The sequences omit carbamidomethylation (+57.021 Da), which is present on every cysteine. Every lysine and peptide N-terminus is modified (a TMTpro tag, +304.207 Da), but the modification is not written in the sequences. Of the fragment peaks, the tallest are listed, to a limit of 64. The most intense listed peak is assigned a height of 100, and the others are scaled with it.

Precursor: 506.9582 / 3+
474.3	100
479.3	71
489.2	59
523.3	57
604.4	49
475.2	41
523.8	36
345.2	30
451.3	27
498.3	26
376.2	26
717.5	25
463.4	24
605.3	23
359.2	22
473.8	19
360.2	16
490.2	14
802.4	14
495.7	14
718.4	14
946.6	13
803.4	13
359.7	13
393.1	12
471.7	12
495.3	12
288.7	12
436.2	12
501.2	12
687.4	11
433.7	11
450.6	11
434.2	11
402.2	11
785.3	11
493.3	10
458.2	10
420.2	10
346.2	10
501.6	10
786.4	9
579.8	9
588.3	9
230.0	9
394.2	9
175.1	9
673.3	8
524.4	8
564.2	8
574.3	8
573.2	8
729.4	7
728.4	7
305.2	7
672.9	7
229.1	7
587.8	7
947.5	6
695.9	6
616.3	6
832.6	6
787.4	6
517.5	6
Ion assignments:
mz,ion
175.1,y1 +R
345.2,y3 +GL
474.3,y4 +E
573.2,y5 +V
687.4,y6 +N
802.4,y7 +D
458.2,y8^2 +L
604.4,b2 +WL
717.5,b3 +L
832.6,b4 +D
946.6,b5 +N
473.8,b5^2
523.3,b6^2 +V
588.3,b7^2 +E
616.3,b8^2 +G
673.3,b9^2 +L
463.4,a1
501.2,precursor-18^3
475.2,y4 isotope
605.3,b2 isotope
718.4,b3 isotope
947.5,b5 isotope
Assignment: WLLDNVEGLR - confident
Mods: only the fixed ones | Calculated monoisotopic mass: 1517.8527 Da | Error: +0.1 ppm | Protein: Glycerol kinase (glpK, A0A291Q433) | Species: Streptomyces formicae | Stretches of unproven order: W1-L2

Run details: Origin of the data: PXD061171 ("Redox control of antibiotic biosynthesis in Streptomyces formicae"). The sample derives from Streptomyces formicae. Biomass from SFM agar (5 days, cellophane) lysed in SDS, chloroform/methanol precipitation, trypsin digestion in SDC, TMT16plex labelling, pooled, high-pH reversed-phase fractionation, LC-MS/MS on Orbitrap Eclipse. Sample conditions: material: whole-cell biomass; medium: SFM agar; time: 5 days growth. For digestion, trypsin was used. Fragment spectra were generated by CID and measured on Orbitrap Eclipse. Fragment tolerance: 0.5 m/z.